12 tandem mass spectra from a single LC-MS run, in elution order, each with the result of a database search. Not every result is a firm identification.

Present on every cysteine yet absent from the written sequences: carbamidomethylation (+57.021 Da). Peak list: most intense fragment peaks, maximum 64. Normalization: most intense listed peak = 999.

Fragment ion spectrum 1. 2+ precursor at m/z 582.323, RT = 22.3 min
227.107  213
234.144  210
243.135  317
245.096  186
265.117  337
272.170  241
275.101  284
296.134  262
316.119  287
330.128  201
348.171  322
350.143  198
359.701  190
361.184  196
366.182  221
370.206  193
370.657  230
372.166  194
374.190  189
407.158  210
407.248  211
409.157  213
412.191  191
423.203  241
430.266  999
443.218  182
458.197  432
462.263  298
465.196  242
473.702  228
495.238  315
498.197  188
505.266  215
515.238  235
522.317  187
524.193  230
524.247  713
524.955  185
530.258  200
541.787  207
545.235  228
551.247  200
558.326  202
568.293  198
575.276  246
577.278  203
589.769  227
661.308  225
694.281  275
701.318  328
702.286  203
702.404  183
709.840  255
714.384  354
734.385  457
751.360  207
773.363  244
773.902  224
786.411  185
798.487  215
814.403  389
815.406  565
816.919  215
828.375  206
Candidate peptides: {"VEHGTPIPVSK": "95%"}
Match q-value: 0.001 | Measured neutral mass: 1162.631 Da
Fragment matches: 234.144 (y2), 430.266 (y4), 798.487 (y8), 366.182 (b3), 423.203 (b4), 524.247 (b5), 734.385 (b7), 348.171 (b3-H2O), 296.134 (internal-HGT)

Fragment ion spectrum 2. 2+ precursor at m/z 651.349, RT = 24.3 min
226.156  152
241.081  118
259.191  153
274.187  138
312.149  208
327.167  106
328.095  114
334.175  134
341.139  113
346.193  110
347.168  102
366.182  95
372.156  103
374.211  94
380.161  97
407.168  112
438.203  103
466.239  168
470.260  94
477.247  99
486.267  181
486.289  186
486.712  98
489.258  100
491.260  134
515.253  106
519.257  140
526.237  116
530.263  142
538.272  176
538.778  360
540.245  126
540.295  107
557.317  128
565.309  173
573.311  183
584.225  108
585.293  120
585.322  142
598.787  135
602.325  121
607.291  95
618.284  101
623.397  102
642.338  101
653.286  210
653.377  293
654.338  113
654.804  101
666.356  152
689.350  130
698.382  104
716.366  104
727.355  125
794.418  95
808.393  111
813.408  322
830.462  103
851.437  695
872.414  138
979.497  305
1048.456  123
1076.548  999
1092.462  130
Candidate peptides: {"PKPQGQTVGSFR": "99%"}
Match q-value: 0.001 | Measured neutral mass: 1300.683 Da
Fragment matches: 466.239 (y4), 565.309 (y5), 666.356 (y6), 794.418 (y7), 851.437 (y8), 979.497 (y9), 1076.548 (y10), 538.778 (y10++), 226.156 (b2), 530.263 (y10-NH3++), 491.260 (b5-NH3)

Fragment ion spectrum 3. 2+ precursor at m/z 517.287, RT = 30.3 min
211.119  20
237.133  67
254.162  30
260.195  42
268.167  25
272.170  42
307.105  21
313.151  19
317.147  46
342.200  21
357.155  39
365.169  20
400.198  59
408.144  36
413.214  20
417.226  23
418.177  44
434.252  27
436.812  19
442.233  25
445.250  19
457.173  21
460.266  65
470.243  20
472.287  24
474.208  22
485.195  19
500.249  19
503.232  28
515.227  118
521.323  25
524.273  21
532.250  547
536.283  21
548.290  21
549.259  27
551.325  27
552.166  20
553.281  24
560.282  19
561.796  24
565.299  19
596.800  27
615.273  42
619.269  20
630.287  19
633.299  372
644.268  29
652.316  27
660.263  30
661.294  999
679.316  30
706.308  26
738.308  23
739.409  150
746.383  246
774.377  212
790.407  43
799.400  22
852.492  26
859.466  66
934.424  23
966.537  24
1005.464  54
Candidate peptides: {"(+26.02)-ARYDEIIK": "85%"}
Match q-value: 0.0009 | Measured neutral mass: 1032.559 Da
Fragment matches: 260.195 (y2), 254.162 (b2), 417.226 (b3), 532.250 (b4), 661.294 (b5), 774.377 (b6), 237.133 (b2-NH3), 400.198 (b3-NH3), 515.227 (b4-NH3), 644.268 (b5-NH3), 633.299 (a5), 746.383 (a6)

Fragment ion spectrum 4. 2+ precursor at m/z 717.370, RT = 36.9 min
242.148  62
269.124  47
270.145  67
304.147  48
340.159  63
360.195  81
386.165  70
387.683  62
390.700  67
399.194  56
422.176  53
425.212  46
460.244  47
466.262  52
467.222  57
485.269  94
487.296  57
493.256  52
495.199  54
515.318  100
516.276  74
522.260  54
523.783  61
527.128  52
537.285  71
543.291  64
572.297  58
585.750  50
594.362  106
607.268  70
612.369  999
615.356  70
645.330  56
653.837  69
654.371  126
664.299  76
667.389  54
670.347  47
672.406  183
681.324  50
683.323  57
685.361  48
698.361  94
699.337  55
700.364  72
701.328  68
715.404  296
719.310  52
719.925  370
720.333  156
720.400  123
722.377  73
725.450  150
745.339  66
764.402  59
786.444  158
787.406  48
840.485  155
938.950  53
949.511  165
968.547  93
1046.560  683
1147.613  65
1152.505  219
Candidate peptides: {"ATNTPYALDQAIR": "99%"}
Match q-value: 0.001 | Measured neutral mass: 1432.725 Da
Fragment matches: 487.296 (y4), 715.404 (y6), 786.444 (y7), 949.511 (y8), 1046.560 (y9), 523.783 (y9++), 1147.613 (y10), 269.124 (b3-H2O), 467.222 (b5-H2O), 701.328 (b7-H2O)

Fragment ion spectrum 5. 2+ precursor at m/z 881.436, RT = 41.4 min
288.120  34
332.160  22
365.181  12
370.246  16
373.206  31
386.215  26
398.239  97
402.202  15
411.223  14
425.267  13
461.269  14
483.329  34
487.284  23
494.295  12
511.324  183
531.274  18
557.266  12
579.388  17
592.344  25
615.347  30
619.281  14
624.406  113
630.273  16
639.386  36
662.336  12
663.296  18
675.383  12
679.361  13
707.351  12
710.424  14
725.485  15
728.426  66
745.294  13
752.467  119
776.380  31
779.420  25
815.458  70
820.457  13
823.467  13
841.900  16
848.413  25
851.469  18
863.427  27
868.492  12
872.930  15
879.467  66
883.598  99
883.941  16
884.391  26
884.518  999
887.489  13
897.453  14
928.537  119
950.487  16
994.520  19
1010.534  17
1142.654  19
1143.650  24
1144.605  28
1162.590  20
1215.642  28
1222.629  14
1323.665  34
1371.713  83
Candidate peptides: {"ATASSEASEGPVMGLINK": "60%"}
Measured neutral mass: 1760.857 Da
Fragment matches: 675.383 (y6), 928.537 (y9), 1144.605 (y11), 1215.642 (y12), 707.351 (y14-H2O++), 872.930 (parent-NH3++)

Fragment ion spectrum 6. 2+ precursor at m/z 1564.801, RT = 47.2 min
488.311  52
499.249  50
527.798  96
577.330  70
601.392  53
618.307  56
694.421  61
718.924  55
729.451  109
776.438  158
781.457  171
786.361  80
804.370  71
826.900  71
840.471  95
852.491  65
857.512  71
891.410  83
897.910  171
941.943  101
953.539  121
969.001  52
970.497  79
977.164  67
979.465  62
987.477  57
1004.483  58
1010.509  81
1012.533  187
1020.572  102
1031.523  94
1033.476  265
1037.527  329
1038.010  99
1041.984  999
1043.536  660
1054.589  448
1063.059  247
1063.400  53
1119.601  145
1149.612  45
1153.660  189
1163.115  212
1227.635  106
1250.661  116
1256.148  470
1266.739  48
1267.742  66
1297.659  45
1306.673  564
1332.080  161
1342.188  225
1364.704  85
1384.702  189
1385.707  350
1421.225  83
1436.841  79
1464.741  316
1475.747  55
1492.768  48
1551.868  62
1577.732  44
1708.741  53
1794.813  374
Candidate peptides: {"VTSASATGESLTSEQQN(+0.98)GLLVTTASPHSLLK": "98%"}
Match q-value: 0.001 | Measured neutral mass: 3127.587 Da
Fragment matches: 694.421 (y6), 781.457 (y7), 852.491 (y8), 953.539 (y9), 1054.589 (y10), 1153.660 (y11), 1266.739 (y12), 1436.841 (y14), 1551.868 (y15), 776.438 (y15++), 840.471 (y16++), 1012.533 (y19++), 1063.059 (y20++), 1119.601 (y21++), 1163.115 (y22++), 1227.635 (y23++), 1256.148 (y24++), 1306.673 (y25++), 1342.188 (y26++), 1385.707 (y27++), 1421.225 (y28++), 1464.741 (y29++), 618.307 (b7), 804.370 (b9), 891.410 (b10), 1004.483 (b11), 1577.732 (b16), 1297.659 (y25-H2O++), 499.249 (b6-H2O), 786.361 (b9-H2O), 1267.742 (y12 iso1)

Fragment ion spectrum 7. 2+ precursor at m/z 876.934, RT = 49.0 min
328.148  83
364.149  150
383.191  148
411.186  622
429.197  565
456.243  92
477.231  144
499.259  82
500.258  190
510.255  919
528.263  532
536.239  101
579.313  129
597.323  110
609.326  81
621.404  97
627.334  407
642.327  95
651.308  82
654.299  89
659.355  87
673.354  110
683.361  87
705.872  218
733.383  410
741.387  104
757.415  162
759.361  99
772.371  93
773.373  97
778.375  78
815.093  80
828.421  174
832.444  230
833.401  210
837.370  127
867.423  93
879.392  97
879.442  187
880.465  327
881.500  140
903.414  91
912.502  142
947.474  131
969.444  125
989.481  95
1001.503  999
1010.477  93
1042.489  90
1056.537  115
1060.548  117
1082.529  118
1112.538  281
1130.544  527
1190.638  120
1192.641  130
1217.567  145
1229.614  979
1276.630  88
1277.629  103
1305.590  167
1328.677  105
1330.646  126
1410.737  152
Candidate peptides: {"SEFISELDVPSSSSIR": "90%"}
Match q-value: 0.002 | Measured neutral mass: 1751.853 Da
Fragment matches: 733.383 (y7), 832.444 (y8), 947.474 (y9), 1060.548 (y10), 1276.630 (y12), 364.149 (b3), 477.231 (b4), 903.414 (b8-H2O), 1277.629 (y12 iso1)

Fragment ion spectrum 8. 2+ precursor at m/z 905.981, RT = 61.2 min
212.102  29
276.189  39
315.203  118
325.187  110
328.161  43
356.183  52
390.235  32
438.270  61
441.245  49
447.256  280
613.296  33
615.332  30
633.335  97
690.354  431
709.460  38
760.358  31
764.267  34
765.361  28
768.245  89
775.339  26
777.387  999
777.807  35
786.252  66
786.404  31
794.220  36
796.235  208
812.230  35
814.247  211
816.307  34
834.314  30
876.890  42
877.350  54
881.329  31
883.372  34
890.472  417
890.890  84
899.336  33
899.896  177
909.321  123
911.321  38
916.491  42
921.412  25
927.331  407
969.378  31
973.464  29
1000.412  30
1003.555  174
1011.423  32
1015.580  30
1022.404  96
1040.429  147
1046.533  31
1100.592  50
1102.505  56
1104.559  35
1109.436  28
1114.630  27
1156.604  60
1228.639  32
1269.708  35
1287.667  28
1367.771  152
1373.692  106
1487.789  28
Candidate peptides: {"(+26.02)-ANLLSGEDFEPALIPAK": "40%"}
Measured neutral mass: 1809.947 Da
Fragment matches: 315.203 (y3), 709.460 (y7), 1100.592 (y10), 615.332 (y11++), 1373.692 (y13), 212.102 (b2), 325.187 (b3), 438.270 (b4), 973.464 (b9), 1102.505 (b10)

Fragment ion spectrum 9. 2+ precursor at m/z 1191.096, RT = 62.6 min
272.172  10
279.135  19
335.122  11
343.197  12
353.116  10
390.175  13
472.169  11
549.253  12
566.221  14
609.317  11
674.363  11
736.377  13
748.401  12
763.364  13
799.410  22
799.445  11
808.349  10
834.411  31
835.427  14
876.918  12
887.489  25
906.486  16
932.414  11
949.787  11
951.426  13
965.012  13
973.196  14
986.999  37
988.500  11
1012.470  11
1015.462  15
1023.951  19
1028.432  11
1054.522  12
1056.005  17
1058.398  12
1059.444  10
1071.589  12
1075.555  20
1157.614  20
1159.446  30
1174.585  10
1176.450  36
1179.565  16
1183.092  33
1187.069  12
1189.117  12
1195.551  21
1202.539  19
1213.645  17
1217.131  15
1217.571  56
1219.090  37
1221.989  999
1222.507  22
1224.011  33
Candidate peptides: {"FNQPVNVGYSTVGAIASEFQPR": "75%"}
Measured neutral mass: 2380.177 Da
Fragment matches: 272.172 (y2), 834.411 (y7), 1075.555 (y10), 390.175 (b3), 799.410 (b7)

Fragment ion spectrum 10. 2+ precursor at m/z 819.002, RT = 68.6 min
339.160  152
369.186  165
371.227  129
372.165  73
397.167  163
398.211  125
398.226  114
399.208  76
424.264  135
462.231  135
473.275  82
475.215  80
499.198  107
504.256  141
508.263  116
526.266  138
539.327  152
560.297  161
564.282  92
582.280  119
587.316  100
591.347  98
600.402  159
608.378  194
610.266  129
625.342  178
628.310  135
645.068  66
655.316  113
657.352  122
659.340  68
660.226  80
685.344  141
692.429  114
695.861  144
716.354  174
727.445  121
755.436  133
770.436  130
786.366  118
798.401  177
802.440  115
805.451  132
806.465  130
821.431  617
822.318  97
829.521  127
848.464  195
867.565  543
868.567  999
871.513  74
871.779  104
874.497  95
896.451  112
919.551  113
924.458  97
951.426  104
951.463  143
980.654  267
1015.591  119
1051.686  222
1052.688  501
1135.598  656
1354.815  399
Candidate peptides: {"AVISSQALPGLLNLLK": "85%"}
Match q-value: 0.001 | Measured neutral mass: 1635.989 Da
Fragment matches: 600.402 (y5), 867.565 (y8), 980.654 (y9), 1051.686 (y10), 371.227 (b4), 657.352 (b7), 770.436 (b8)

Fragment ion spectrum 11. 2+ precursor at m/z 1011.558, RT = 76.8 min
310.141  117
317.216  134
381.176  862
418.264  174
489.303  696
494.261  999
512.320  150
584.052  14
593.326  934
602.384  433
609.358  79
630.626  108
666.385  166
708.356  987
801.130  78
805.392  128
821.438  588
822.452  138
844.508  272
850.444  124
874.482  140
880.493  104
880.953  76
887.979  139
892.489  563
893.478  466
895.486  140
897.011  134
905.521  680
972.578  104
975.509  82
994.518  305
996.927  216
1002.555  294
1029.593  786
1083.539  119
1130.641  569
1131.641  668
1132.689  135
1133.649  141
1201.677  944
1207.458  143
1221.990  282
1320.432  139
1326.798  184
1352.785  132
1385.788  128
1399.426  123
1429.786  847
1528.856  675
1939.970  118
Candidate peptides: {"(+26.02)-DAPALVDLATGQEILATGIK": "85%"}
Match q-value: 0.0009 | Measured neutral mass: 2021.101 Da
Fragment matches: 317.216 (y3), 418.264 (y4), 489.303 (y5), 602.384 (y6), 844.508 (y8), 972.578 (y9), 1029.593 (y10), 1130.641 (y11), 1201.677 (y12), 1429.786 (y14), 1528.856 (y15), 905.521 (y18++), 310.141 (b3), 381.176 (b4), 494.261 (b5), 593.326 (b6), 708.356 (b7), 821.438 (b8), 897.011 (y18-NH3++), 975.509 (b10-H2O), 1002.555 (parent-H2O++), 609.358 (internal-PALVDL), 1131.641 (y11 iso1)

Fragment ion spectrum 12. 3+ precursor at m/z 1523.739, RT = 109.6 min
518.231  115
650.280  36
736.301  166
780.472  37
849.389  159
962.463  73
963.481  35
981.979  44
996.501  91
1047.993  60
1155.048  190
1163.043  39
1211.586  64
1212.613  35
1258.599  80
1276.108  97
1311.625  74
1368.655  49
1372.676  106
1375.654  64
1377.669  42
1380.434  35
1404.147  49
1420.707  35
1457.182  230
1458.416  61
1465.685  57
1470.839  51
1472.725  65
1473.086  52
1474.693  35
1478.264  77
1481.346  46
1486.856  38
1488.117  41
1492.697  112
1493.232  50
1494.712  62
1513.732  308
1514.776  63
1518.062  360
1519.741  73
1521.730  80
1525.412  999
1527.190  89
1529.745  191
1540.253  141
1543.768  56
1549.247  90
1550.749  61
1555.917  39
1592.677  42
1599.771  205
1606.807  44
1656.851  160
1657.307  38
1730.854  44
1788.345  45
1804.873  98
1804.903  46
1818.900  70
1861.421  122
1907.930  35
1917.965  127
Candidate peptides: {"(+42.01)-LDNLQQEIDFLTALYQAELSQMQTQISETNVILSMDNNR": "35%"}
Measured neutral mass: 4568.195 Da
Fragment matches: 518.231 (y4), 736.301 (y6), 849.389 (y7), 962.463 (y8), 1492.697 (y13), 981.979 (y17++), 1155.048 (y20++), 1211.586 (y21++), 1276.108 (y22++), 1311.625 (y23++), 1375.654 (y24++), 1457.182 (y25++), 1513.732 (y26++), 1549.247 (y27++), 1599.771 (y28++), 996.501 (b8), 1258.599 (b10), 1472.725 (b12), 1543.768 (b13), 1656.851 (b14), 1474.693 (y13-H2O), 1540.253 (y27-H2O++), 1518.062 (parent-NH3+++)

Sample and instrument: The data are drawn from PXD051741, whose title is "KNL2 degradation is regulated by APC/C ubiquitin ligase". The sample is from Arabidopsis thaliana. Experimental condition: extract: IgG bead affinity purification, in-gel tryptic digest. Digestion was done with trypsin. Mass spectrometer used: maXis.